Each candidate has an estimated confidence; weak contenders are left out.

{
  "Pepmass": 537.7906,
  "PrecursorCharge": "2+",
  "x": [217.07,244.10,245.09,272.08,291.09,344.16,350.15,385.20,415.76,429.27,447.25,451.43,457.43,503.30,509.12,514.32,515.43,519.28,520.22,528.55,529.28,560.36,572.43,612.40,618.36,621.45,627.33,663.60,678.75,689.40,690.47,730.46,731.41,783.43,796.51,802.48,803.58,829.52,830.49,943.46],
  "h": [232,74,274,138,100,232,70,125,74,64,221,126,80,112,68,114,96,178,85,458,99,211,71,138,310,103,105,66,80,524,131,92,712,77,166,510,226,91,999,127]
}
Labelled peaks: y5 503.30, y6 +D 618.36, y7 +I 731.41, y8 +V 830.49, y8^2+ 415.76, y9 +L 943.46, b2 +ML 245.09, b3 +V 344.16, b4 +I 457.43, b5 +D 572.43, a2 217.07, parent-H2O^2+ 528.55
Putative peptide: MLVIDGGFSK[+8.0142]
How sure: confident, 99%
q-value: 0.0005
Protein: Fructose-1,6-bisphosphatase class 3 (fbp, A6QK04)
Residues: 562-571
Precursor neutral mass: 1073.567 Da

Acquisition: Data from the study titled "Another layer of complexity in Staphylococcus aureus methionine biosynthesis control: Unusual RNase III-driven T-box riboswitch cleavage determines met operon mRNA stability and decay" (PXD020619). Organism of origin: Staphylococcus aureus subsp. aureus str. Newman. Proteins were proteolysed with trypsin. Fragment tolerance: 0.5 m/z.